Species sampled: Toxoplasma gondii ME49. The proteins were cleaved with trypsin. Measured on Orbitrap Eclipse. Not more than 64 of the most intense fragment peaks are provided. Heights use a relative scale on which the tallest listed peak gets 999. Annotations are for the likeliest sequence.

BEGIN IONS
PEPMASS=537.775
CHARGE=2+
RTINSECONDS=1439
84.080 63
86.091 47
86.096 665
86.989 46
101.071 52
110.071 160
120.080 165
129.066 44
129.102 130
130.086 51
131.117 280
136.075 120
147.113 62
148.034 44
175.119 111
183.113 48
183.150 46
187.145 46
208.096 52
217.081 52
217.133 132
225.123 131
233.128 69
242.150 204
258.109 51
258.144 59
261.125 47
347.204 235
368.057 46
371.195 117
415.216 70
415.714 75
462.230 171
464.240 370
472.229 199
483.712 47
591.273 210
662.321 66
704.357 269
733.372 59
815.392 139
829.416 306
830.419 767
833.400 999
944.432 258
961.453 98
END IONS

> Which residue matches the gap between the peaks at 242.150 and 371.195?
The spacing comes out at 129.045. That corresponds to glutamate (E), residue mass 129.043.

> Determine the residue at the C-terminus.
Arginine (R)

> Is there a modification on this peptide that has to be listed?
No reportable modification.

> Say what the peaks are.
175.119 = y1 | 347.204 = y3 | 462.230 = y4 | 591.273 = y5 | 704.357 = y6 | 833.400 = y7 | 961.453 = y8 | 242.150 = b2 | 371.195 = b3 | 815.392 = y7-H2O | 944.432 = y8-NH3 | 472.229 = y8-H2O²⁺ | 225.123 = b2-NH3 | 217.081 = internal-DT | 258.109 = internal-QE | 86.096 = imm. L/I | 101.071 = imm. Q

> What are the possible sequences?
LQELEDTAR [0.99]

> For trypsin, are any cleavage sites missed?
Missed sites: 0.

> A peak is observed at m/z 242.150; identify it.
For m/z 242.150, the assignment is b2: the first 2 residues (LQ), charge 1+.